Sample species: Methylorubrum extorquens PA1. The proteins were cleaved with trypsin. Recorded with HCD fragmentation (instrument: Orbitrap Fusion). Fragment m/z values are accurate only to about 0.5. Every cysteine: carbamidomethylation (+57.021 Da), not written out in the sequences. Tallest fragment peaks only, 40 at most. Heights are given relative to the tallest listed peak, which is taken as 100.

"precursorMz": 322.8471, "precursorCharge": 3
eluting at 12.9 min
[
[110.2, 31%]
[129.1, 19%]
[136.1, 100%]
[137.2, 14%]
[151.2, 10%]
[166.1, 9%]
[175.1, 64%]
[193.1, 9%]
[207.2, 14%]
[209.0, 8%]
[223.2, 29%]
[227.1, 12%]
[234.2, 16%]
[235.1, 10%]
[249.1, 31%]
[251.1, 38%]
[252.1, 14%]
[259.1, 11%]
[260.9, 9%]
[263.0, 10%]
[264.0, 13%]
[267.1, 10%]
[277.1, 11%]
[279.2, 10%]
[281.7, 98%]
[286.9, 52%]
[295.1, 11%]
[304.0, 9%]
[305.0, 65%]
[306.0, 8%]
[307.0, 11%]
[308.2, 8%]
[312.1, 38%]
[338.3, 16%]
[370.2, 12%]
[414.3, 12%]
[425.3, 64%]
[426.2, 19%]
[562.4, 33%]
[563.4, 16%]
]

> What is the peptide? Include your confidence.
GAYLHIHR (confidence 99%)

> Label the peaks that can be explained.
mz,ion
136.1,imm Y
281.7,y(4)++
425.3,y(3)
175.1,y(1)
312.1,y(2)
562.4,y(4)
110.2,imm H
129.1,b(2)
426.2,y(3) 13C
563.4,y(4) 13C
338.3,y(5)++

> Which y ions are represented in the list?
y1, y2, y3, y4 and y5.

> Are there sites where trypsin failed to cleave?
Count: 0.